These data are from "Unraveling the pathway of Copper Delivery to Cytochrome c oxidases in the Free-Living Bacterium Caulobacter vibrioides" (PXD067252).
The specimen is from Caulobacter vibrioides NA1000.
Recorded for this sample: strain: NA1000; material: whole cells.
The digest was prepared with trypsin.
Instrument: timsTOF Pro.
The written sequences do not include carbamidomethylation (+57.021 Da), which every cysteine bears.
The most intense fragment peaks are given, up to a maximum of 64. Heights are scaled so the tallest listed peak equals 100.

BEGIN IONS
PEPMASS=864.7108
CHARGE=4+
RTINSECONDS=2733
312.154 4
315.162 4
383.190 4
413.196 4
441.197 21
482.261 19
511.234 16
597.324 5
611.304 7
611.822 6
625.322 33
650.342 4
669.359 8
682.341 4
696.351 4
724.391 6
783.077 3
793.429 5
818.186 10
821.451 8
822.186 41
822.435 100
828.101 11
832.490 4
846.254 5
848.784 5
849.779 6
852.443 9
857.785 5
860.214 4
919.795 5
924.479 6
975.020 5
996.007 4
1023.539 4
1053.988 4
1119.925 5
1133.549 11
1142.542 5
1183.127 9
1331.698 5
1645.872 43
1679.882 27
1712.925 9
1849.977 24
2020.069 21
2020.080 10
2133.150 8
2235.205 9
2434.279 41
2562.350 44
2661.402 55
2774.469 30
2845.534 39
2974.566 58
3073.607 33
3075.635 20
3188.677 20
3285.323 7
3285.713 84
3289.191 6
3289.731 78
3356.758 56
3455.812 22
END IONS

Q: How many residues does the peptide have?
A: The peptide has 33 residues.

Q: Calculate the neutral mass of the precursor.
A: Using (m/z − 1.00728) × 4, the mass is 3454.814 Da.

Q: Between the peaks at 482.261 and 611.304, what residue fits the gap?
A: Difference 129.043, in line with glutamate (E) (residue mass 129.043).

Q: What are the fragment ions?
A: 1331.698 (y12+), 821.451 (y15++), 1712.925 (y16+), 1849.977 (y17+), 975.020 (y18++), 650.342 (y18+++), 2020.069 (y19+), 2133.150 (y20+), 2434.279 (y23+), 2562.350 (y24+), 2661.402 (y25+), 2774.469 (y26+), 2845.534 (y27+), 2974.566 (y28+), 3073.607 (y29+), 3188.677 (y30+), 3285.713 (y31+), 822.186 (y31++++), 3356.758 (y32+), 383.190 (b4+), 482.261 (b5+), 611.304 (b6+), 682.341 (b7+), 919.795 (b26+++), 860.214 (precursor-H2O++++), 3455.812 (precursor+), 312.154 (int PDV), 441.197 (int PDVE), 625.322 (int PDVEAL), 822.435 (y31++++ isotope)

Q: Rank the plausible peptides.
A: VAPDVEALVQAETIAVHAGPRPYEDQAVLGAIR
Estimated probability: 0.99
Alternative assignments: none found